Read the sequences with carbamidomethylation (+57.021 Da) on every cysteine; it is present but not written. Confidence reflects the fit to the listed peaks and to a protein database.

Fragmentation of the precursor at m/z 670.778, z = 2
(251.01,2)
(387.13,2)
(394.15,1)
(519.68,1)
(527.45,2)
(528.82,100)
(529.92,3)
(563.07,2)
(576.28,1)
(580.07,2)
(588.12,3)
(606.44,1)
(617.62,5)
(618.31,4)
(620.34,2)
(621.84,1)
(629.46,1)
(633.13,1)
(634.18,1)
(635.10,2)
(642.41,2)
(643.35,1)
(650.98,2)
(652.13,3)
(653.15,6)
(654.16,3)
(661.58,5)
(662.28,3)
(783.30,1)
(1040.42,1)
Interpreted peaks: no ion series assigned
Ranking:
* WNEQYGEDGSR: 0.90
Mods: none | Chemical formula: C56H77N17O22 | Explained intensity: 0% | Bonds covered: 0 of 10 | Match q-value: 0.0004 | Order taken from the database: W1-R11

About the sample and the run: Only two runs are present: one labelled as a control and one labelled 'PDSSalt', probably a salt treatment or a different sample type. For digestion, trypsin was used. How were the ions fragmented? By CID. Fragment masses are of low resolution, good to about 0.5 m/z.